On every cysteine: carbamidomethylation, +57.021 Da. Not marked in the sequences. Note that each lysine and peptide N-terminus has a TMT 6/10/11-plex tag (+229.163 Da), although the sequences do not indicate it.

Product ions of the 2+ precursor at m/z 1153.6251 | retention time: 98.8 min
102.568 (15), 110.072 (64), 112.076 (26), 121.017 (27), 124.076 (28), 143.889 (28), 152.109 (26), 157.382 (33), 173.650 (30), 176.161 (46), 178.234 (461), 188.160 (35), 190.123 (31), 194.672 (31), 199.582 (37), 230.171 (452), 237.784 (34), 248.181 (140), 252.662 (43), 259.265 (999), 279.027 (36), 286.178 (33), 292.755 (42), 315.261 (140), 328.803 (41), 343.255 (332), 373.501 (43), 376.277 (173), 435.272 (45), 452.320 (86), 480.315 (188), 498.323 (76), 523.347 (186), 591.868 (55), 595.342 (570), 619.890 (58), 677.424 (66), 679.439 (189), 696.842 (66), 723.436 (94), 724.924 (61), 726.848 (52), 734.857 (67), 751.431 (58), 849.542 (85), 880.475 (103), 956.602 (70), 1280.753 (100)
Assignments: {"H immonium": 110.072, "whole tag": 230.171, "a1": 315.261, "b1": 343.255, "y1": 376.277, "a2": 452.320, "b2": 480.315, "y2": 523.347, "b3": 595.342, "y4": 679.439, "a5": 723.436, "b5": 751.431, "y6": 849.542, "b6": 880.475}
Suggested sequence: LHN[+0.9840]GVEM[+15.9949]PWFGLGVFK
Match confidence: probable, 95%
Mods: deamidation on N3 and oxidation on M7 | Elemental formula: C104[13C]8H166N22[15N]2O26S | Calculated mass: 2305.2335 Da | Explained intensity: 48% | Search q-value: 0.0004 | Protein: Glyoxal reductase (yvgN, O32210) | Species: Bacillus subtilis | Measured neutral mass: 2305.236 Da | Order taken from the database: G4-V5, M7-F10, G11-L12, G13-V14

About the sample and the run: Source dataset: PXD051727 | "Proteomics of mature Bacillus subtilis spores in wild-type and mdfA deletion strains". The biological material was derived from Bacillus subtilis PY79. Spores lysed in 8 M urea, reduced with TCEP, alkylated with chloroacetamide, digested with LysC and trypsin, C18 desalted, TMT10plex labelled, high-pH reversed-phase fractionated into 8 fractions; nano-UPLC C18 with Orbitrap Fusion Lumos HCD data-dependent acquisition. Experimental condition: strain: PY79; material: mature spores; extract: high pH reversed-phase peptide fraction; fraction: 7. Cleavage enzyme: trypsin.